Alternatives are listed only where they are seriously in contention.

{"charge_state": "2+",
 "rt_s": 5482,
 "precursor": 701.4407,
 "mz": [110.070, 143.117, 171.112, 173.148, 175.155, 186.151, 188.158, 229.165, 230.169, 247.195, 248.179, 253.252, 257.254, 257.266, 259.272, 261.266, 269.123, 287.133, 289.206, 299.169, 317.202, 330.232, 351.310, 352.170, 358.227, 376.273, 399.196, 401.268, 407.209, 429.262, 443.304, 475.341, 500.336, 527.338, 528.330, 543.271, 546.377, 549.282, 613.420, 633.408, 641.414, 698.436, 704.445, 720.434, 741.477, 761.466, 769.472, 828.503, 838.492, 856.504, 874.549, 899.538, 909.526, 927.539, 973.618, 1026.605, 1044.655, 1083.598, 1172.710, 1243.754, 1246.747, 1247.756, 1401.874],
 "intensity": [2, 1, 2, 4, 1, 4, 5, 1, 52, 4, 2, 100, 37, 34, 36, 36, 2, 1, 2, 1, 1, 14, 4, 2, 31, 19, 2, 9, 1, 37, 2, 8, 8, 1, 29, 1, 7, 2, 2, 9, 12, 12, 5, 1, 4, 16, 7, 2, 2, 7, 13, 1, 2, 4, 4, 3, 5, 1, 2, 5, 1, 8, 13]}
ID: (tmt)-QAVLGASAVK(tmt)
Posterior probability: 99%
Mods: a TMT 6/10/11-plex tag on the N-terminus and a TMT 6/10/11-plex tag on K10; Chemical formula: C57[13C]8H114N14[15N]2O17; Calculated monoisotopic mass: 1400.8757 Da; Bond coverage: 9 of 9; Organism: Mytilus galloprovincialis; Order taken from the database: none
Labelled peaks: cleaved tag at 230.169; b2+ at 429.262; b1+ at 358.227; b3+ at 528.330; y1+ at 376.273; y6+ at 761.466; a1+ at 330.232; y7+ at 874.549; precursor+ at 1401.874; b4+ at 641.414; b5+ at 698.436; y4+ at 633.408; a2+ at 401.268; a3+ at 500.336; y2+ at 475.341; b6+ at 769.472; y3+ at 546.377; b7+ at 856.504; y9+ at 1044.655; y5+ at 704.445; b8+ at 927.539; y8+ at 973.618; a6+ at 741.477; b9+ at 1026.605; a4+ at 613.420; a7+ at 828.503; b7-H2O+ at 838.492; int(AV) at 171.112; b8-H2O+ at 909.526; int(GASA) at 287.133; int(AV-CO) at 143.117

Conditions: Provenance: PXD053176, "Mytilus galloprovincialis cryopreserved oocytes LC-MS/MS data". Organism of origin: Mytilus galloprovincialis. Proteolysis was carried out with trypsin. Recorded on LTQ Orbitrap Elite.